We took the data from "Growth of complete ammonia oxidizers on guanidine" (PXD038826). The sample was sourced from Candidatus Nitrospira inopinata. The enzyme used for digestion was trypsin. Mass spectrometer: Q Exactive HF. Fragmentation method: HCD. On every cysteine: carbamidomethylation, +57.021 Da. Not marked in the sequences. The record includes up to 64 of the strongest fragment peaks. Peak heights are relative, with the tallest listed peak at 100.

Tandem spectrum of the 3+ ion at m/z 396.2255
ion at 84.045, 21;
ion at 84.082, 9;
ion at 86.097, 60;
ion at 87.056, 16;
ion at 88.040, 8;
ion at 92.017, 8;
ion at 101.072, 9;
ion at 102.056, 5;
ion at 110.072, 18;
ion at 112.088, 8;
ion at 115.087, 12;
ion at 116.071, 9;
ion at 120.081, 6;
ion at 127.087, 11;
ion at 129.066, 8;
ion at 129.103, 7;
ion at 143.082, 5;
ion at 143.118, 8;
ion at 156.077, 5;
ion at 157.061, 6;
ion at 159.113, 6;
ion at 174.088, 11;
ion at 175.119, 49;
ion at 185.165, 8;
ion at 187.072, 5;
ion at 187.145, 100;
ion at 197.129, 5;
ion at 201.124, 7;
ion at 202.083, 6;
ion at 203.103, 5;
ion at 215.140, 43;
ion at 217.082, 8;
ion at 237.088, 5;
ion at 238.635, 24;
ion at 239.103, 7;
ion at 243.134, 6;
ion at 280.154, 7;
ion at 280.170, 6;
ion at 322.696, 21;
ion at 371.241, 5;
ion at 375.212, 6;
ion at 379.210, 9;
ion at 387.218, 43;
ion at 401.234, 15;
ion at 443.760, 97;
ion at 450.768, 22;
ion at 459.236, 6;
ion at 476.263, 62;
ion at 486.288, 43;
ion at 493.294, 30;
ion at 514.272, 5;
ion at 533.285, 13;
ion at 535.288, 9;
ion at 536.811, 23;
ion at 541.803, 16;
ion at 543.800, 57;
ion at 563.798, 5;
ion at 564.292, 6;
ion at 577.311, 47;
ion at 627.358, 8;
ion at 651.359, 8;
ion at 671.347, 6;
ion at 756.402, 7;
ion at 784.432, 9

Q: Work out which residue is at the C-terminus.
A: Arginine, symbol R.

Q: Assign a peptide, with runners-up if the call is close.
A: NSVIELARER
Est. probability: 99%

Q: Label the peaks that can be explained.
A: immonium E-H2O at 84.045, immonium L/I at 86.097, a1 at 87.056, immonium E at 102.056, immonium R-NH3 at 112.088, a2 at 174.088, y1 at 175.119, b2 at 202.083, y5^2 at 322.696, y6^2 at 387.218, y7^2 at 443.760, y8^2 at 493.294, y4-NH3 at 514.272, y9^2 at 536.811, y5-NH3 at 627.358, y6-NH3 at 756.402